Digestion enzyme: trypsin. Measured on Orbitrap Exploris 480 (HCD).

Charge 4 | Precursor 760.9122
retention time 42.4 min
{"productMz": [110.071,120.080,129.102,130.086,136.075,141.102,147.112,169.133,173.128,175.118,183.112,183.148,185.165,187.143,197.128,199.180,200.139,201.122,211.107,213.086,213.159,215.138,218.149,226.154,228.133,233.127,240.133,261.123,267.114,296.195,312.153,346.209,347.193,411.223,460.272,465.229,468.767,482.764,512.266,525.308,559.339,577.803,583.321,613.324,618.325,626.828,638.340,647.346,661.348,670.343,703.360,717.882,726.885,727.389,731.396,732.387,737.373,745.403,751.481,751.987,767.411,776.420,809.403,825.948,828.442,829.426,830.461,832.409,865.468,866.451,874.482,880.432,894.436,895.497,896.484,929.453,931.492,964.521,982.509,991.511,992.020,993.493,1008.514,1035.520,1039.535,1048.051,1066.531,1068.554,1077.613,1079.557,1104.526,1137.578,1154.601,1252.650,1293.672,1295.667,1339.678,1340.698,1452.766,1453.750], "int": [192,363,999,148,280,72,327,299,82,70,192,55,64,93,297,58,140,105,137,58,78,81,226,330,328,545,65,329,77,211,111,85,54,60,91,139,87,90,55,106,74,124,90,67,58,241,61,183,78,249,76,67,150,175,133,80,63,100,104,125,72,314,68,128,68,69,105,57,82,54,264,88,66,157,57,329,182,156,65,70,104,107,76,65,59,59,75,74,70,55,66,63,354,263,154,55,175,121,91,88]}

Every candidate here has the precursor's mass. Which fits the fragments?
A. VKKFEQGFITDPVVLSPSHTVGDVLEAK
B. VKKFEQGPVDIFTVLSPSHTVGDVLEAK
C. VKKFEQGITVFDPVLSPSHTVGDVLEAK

Candidate A.

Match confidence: 99%
What each peak is: 110.071 immonium H; 120.080 immonium F; 129.102 y1-H2O; 130.086 y1-NH3; 147.112 y1; 200.139 y2-H2O; 201.122 y2-NH3; 218.149 y2; 296.195 internal PVV; 312.153 internal DPV; 347.193 y3; 411.223 internal DPVV; 460.272 y4; 482.764 b8^2+; 559.339 y5; 583.321 y17^3+; 618.325 y12-NH3^2+; 626.828 y12^2+; 638.340 b11-H2O^2+; 647.346 b11^2+; 661.348 y13-H2O^2+; 670.343 y13^2+; 717.882 y14-H2O^2+; 726.885 y14^2+; 727.389 y14^2+ 13C; 731.396 y7; 745.403 b13^2+; 767.411 y15-H2O^2+; 776.420 y15^2+; 825.948 y16^2+; 830.461 y8; 865.468 y17-H2O^2+; 874.482 y17^2+; 931.492 y9; 964.521 b8; 982.509 y19^2+; 1068.554 y10; 1077.613 b9; 1137.578 y11-H2O; 1252.650 y12; 1293.672 b11; 1339.678 y13; 1452.766 y14